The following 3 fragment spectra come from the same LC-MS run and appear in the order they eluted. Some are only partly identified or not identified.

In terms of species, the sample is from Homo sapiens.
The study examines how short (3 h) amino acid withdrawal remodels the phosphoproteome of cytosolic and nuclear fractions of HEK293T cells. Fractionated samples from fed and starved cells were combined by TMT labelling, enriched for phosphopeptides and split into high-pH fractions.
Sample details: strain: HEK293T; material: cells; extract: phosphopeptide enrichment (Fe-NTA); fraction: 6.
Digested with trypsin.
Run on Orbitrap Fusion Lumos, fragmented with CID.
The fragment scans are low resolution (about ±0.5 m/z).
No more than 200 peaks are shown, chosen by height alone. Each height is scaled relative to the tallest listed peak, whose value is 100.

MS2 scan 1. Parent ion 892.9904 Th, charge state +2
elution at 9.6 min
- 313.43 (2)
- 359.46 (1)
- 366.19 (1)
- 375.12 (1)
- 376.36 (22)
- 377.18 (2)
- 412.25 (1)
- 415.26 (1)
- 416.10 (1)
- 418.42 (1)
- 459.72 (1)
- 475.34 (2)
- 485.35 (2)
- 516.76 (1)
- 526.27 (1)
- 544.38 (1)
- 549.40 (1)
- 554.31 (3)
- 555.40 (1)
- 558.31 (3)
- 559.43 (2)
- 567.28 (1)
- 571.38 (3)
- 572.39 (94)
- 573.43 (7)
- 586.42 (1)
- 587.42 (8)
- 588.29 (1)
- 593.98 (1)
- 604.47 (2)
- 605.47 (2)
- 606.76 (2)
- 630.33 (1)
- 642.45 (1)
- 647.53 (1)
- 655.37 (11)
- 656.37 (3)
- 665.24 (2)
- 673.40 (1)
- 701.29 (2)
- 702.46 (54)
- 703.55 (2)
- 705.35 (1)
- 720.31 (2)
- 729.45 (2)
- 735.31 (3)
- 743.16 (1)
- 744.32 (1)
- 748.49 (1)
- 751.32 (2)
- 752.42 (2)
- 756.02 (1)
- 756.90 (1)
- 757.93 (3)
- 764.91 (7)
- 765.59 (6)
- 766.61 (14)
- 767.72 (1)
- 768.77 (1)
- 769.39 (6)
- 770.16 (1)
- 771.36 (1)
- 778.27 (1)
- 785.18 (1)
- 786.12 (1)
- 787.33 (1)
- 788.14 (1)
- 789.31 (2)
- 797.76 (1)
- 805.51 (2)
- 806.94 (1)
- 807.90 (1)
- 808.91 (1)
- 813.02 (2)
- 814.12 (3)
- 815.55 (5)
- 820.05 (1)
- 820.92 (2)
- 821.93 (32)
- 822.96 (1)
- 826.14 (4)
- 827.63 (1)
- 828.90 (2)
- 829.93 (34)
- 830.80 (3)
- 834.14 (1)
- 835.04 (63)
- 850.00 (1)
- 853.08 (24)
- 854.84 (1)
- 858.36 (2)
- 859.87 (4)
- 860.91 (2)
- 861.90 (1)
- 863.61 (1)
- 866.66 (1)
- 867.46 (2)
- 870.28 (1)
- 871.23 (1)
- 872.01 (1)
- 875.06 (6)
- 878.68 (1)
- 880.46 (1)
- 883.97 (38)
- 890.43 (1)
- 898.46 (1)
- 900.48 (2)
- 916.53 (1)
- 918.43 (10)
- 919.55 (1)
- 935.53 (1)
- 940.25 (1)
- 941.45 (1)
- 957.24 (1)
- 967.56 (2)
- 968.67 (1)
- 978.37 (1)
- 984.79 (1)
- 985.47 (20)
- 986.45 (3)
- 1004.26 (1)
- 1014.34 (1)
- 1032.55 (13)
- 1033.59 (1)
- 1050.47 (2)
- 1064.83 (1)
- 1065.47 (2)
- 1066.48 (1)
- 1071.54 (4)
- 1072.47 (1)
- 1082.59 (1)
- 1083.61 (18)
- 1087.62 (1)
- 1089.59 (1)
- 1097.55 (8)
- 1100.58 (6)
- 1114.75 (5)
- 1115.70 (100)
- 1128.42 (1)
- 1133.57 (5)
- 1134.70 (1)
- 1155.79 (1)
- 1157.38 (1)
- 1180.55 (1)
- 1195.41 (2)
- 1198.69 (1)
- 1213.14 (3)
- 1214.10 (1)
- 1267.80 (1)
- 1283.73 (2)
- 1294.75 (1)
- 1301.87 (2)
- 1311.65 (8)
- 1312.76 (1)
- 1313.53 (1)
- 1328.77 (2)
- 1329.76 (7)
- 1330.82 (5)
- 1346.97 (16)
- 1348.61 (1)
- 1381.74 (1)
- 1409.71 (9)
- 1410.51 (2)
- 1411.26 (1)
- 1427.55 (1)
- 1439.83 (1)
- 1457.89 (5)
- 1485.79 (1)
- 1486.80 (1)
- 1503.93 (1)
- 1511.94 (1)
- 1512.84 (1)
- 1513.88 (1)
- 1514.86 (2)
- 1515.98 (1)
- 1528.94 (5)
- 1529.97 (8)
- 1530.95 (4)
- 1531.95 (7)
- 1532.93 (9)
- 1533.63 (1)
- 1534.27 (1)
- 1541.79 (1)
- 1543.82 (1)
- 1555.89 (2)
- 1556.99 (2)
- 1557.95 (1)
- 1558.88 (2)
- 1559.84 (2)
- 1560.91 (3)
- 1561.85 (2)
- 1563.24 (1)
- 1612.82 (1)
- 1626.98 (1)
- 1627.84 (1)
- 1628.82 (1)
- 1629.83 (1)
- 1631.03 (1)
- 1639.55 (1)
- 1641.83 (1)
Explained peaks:
- y1, 376.36
- y3, 572.39
- y5, 867.46
- y7, 1083.61
- b1, 587.42
- b2, 702.46
- b4, 918.43
- b5, 1032.55
- b8, 1409.71
- y3-H2O, 554.31
- y4-H3PO4, 655.37
- y4-H2O, 735.31
- y5-H3PO4, 769.39
- y7-H3PO4, 985.47
- y7-H2O, 1065.47
- y8-H3PO4, 1100.58
- b6-H3PO4, 1115.70
- b6-H3PO4(2+), 558.31
- b8-H3PO4, 1311.65
- precursor-H2O(2+), 883.97
- y1+i, 377.18
- y3+i, 573.43
- b1+i, 588.29
- b2+i, 703.55
- b4+i, 919.55
- y7-H3PO4+i, 986.45
- b5+i, 1033.59
- y7-H2O+i, 1066.48
- b8-H3PO4+i, 1312.76
- b8+i, 1410.51
Leading candidate: (+229.16)-K(+229.16)DSENT(+79.97)PVK(+229.16), 99%

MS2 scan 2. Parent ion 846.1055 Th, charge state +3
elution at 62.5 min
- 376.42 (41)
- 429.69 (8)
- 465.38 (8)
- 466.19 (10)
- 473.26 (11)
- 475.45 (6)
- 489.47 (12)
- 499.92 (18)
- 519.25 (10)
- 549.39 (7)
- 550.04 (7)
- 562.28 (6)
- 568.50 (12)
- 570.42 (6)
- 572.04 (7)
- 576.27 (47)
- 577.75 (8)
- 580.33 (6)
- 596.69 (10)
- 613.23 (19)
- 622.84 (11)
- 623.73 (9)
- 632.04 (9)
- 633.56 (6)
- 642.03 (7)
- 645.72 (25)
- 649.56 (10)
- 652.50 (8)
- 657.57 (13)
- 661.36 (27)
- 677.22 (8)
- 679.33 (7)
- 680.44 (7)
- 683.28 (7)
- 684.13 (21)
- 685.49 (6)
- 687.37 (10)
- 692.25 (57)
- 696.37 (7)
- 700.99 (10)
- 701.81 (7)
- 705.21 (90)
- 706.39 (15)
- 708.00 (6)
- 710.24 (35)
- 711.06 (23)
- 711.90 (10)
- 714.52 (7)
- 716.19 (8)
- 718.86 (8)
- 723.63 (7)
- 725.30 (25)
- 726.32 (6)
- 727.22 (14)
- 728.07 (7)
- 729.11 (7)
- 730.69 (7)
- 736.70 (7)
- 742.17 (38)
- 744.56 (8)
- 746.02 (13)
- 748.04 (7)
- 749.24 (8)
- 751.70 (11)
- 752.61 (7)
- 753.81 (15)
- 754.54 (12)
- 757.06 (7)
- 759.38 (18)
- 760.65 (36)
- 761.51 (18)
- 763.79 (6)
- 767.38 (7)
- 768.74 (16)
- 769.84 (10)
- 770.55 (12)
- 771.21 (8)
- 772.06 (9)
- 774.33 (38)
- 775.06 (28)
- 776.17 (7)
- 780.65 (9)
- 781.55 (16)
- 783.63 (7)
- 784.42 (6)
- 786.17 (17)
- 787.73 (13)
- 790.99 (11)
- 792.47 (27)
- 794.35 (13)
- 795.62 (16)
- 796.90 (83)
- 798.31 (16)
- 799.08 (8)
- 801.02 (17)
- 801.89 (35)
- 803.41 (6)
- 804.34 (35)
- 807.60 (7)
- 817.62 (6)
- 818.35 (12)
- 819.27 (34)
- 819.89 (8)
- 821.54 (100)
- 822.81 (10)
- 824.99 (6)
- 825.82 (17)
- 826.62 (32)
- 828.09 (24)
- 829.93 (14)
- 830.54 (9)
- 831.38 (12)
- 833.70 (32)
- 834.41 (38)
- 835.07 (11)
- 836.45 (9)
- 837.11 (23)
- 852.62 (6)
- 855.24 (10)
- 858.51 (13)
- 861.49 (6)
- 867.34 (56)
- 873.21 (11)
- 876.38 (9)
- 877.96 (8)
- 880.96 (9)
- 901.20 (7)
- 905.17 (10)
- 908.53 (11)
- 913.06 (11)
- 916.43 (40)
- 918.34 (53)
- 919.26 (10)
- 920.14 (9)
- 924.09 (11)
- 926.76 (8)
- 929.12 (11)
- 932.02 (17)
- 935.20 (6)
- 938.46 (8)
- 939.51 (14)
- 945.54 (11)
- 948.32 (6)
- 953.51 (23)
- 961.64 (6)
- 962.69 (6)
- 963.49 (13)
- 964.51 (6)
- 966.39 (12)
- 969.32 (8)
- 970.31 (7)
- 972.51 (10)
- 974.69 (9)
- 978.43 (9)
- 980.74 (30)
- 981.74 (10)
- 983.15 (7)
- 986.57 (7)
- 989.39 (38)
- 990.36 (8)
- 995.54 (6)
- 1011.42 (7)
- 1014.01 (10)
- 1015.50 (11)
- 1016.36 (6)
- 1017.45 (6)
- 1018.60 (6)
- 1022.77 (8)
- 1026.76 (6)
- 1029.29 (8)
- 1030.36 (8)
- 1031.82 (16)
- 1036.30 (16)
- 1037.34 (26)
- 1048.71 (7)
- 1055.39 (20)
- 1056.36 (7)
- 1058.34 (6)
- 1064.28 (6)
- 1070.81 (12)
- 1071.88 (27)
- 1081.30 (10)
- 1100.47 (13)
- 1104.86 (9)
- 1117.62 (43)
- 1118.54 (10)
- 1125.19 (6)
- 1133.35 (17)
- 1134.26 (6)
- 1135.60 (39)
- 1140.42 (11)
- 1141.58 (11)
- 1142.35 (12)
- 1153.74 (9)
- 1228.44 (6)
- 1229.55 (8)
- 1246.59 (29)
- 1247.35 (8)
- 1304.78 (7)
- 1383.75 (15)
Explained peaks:
- y1, 376.42
- y3, 576.27
- y4, 705.21
- y5, 804.34
- y6, 918.34
- y7, 989.39
- y8, 1117.62
- y9, 1246.59
- y10, 1383.75
- y10(2+), 692.25
- y12(2+), 792.47
- b3, 613.23
- b4, 727.22
- b9(2+), 645.72
- b10(2+), 710.24
- b11(2+), 774.33
- b14(2+), 916.43
- b15(2+), 980.74
- b8-H3PO4, 1055.39
- b10-H3PO4(2+), 661.36
- b12-H3PO4(2+), 760.65
- b15-H3PO4(2+), 932.02
- y11(2+) or b5-H3PO4, 742.17
- b14-H3PO4(2+) or b13(2+), 867.34
- y4+i, 706.39
- b4+i, 728.07
- y6+i, 919.26
- y7+i, 990.36
- b8-H3PO4+i, 1056.36
- y8+i, 1118.54
Leading candidate: (+229.16)-S(+79.97)SENILTVHEQANVESLK(+229.16), 75%; (+229.16)-SS(+79.97)ENILTVHEQANVESLK(+229.16), 25%
The peaks do not settle the modification site.

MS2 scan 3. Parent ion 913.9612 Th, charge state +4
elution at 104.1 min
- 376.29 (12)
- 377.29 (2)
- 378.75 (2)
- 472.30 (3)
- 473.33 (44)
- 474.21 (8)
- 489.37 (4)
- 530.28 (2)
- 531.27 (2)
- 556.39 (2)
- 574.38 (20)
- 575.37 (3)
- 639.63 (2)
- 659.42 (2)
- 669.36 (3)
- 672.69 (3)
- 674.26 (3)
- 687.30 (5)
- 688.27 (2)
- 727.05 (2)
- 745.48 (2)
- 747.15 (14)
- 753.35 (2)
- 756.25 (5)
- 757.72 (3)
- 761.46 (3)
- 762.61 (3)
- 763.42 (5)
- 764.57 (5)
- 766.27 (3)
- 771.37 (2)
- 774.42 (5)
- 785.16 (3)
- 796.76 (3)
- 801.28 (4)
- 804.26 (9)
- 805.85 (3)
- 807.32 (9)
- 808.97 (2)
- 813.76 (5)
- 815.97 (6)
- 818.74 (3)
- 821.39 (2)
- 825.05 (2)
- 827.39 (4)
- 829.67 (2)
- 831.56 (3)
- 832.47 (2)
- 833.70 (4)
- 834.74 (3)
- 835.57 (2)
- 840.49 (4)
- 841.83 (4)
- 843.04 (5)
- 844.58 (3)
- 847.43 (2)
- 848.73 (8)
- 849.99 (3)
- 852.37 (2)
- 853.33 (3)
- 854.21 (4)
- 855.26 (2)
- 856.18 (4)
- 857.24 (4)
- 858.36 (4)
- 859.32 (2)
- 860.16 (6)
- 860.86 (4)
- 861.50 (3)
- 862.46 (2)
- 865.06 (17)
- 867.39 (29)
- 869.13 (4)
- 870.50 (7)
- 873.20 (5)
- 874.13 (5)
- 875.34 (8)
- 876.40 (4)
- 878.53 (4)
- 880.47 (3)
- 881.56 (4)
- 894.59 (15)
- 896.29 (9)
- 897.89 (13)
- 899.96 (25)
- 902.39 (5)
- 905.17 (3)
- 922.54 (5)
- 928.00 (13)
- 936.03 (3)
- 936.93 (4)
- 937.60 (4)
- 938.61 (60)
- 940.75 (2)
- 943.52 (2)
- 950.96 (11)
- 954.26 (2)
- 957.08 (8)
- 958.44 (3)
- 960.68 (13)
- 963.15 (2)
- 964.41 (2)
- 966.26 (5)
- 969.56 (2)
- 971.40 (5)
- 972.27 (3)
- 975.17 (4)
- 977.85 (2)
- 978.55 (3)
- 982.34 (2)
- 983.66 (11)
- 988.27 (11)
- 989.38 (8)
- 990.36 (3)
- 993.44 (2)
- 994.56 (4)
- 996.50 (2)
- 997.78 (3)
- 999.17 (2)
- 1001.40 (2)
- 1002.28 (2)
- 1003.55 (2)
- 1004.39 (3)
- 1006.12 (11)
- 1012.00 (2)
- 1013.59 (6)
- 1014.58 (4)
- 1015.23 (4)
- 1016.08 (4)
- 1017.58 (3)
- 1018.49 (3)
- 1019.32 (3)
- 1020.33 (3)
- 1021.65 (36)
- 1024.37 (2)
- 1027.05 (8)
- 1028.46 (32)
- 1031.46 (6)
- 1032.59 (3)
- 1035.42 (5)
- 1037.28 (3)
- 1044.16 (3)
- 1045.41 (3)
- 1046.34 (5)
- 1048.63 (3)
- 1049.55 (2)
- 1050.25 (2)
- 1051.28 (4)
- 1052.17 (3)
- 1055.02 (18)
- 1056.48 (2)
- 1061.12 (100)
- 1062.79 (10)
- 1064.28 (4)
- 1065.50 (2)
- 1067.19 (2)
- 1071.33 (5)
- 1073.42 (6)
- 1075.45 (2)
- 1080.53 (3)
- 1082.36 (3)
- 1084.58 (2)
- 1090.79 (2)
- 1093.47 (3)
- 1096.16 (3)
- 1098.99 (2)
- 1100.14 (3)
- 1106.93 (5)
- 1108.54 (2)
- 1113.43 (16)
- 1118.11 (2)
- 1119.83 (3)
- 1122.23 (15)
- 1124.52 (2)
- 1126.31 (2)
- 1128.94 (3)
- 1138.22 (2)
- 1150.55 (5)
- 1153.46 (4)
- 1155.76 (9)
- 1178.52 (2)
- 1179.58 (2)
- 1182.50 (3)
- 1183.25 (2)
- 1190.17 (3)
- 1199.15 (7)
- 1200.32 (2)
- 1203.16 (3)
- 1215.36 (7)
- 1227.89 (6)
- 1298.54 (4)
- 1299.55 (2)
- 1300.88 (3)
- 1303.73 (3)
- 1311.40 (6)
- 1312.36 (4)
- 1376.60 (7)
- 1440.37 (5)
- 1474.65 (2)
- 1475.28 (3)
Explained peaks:
- y1, 376.29
- y2, 473.33
- y3, 574.38
- b3, 531.27
- b5, 807.32
- b6, 938.61
- b18(2+), 1155.76
- b15-H2O(2+), 957.08
- y1+i, 377.29
- y2+i, 474.21
- y3+i, 575.37
Leading candidate: (+229.16)-SVDFEMPPPS(+79.97)PPLNLHELSGPAEGASLTPK(+229.16), 80%; (+229.16)-SVDFEMPPPSPPLNLHELS(+79.97)GPAEGASLTPK(+229.16), 15%
The peaks do not settle the modification site.